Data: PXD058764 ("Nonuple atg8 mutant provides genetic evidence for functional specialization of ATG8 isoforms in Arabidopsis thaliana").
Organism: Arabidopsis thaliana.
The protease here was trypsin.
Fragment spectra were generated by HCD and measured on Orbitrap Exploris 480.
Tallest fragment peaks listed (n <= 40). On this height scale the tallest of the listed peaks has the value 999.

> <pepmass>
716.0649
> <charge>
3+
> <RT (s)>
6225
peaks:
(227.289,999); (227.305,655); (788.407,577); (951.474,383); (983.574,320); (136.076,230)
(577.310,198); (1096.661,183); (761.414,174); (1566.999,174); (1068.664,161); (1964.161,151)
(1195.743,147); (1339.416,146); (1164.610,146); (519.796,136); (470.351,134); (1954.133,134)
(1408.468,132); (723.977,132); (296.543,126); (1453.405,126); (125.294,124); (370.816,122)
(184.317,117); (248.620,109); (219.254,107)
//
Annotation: 577.310 [y5] | 788.407 [y7] | 951.474 [y8] | 983.574 [b8] | 1096.661 [b9] | 1195.743 [b10] | 1068.664 [a9] | 136.076 [immonium Y]
Best candidate: LVLRLMEQLVYPNPAAYR - strong
Mods: none
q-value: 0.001